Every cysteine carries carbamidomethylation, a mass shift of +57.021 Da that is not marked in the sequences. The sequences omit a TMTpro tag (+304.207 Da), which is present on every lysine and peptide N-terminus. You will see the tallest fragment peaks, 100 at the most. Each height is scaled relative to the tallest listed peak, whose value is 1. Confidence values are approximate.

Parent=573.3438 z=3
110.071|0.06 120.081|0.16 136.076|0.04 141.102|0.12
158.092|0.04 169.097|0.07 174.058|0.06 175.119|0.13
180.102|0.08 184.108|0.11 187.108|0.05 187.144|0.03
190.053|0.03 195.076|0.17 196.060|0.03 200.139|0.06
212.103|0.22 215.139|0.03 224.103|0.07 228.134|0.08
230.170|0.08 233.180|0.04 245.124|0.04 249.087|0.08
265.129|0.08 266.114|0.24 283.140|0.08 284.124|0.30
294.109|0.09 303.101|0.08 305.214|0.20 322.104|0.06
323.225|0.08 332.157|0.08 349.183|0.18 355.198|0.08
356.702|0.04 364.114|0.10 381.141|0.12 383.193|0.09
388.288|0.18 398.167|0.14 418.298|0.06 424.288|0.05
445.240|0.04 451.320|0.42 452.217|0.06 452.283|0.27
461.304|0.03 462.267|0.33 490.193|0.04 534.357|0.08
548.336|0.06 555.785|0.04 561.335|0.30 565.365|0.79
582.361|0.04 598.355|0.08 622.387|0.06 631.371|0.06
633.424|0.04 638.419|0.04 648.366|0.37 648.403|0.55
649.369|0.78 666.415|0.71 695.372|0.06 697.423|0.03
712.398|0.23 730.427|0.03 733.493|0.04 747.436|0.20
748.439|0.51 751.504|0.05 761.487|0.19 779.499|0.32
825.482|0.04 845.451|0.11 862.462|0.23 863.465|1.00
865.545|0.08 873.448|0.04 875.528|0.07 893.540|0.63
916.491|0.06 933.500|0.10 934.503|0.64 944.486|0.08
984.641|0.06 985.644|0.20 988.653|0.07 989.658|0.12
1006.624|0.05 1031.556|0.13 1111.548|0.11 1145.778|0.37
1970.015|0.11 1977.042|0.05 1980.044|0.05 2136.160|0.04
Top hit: FLTLNIM(ox)NK (firm, 99%)
PTMs: oxidation on M7
Monoisotopic mass: 1717.0094 Da
Matched intensity: 32%
Source protein: Prolyl endopeptidase-like (Prepl, Q5HZA6)
Protein positions: 263-271
Taxon: Rattus norvegicus
Neutral mass: 1717.010 Da
Residues whose order the peaks leave open: M7-N8
Peak labels: y1 at 451.320, y3 at 712.398, y3²⁺ at 356.702, y4 at 825.482, b1 at 452.283, b2 at 565.365, b3 at 666.415, b4 at 779.499, b5 at 893.540, b6 at 1006.624, y2-NH3 at 548.336, y3-NH3 at 695.372, b3-H2O at 648.403, b4-H2O at 761.487, b5-H2O at 875.528, a1 at 424.288, a3 at 638.419, a4 at 751.504, a5 at 865.545, imm(F) at 120.081, tag ion at 305.214

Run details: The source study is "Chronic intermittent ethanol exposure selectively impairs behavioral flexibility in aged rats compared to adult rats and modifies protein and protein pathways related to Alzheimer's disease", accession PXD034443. The sample is from Rattus norvegicus. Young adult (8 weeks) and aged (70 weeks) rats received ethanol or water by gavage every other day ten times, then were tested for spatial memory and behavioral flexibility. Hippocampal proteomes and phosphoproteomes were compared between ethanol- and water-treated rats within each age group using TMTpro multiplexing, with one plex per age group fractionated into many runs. Sample details: material: hippocampus; time: aged (70 weeks old at start); tmt mix: ethanol gavage and water gavage rats; fraction: 2. Cleaved with trypsin. Recorded on Q Exactive HF.